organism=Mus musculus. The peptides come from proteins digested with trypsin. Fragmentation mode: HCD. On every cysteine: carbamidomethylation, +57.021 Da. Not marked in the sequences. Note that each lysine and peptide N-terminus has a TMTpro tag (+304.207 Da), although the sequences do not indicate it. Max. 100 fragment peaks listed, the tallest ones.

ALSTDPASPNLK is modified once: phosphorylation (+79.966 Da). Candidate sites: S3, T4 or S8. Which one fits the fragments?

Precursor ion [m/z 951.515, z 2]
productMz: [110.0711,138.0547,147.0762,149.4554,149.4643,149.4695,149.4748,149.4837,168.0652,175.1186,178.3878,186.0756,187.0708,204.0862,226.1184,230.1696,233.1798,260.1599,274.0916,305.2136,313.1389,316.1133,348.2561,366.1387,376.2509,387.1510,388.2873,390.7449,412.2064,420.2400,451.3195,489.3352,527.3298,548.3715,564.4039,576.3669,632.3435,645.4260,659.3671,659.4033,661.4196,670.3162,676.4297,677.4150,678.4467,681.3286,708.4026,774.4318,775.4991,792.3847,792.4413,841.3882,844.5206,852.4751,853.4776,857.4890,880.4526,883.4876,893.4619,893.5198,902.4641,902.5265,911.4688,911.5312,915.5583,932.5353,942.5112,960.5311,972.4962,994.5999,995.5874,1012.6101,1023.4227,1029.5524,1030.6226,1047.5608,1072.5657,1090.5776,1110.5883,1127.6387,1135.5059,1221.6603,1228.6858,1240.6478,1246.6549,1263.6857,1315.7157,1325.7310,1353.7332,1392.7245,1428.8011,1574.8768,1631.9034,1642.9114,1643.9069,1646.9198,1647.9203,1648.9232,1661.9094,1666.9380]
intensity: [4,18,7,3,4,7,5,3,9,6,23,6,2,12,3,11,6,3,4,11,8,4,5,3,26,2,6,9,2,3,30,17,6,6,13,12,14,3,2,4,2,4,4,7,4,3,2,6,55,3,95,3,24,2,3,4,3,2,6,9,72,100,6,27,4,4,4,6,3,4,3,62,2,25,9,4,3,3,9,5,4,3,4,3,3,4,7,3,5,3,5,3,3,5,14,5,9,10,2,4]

A fit to b4 at 677.4150, b5 at 792.4413 and y7 at 1110.5883 is obtained with S8 and not with T4. S8, not S3, is consistent with b3 at 576.3669, b5 at 792.4413 and y7 at 1110.5883. The modification lies on S8, hence ALSTDPAS(ph)PNLK.

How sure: 99%
Peak identities: cleaved tag at 305.2136, a1 at 348.2561, b1 at 376.2509, y1 at 451.3195, b2 at 489.3352, a3 at 548.3715, y2 at 564.4039, b3 at 576.3669, b4-18 at 659.4033, y3-17 at 661.4196, b4 at 677.4150, y3 at 678.4467, b5-18 at 774.4318, y4 at 775.4991, b5 at 792.4413, y5-98 at 844.5206, precursor-98(2+) at 902.5265, y6-98 at 915.5583, a7 at 932.5353, b7 at 960.5311, y7-98 at 1012.6101, b8-98 at 1029.5524, y7 at 1110.5883, y8-98 at 1127.6387, y9-98 at 1228.6858, b10-98 at 1240.6478, y10-98 at 1315.7157, b11-98 at 1353.7332, y11-98 at 1428.8011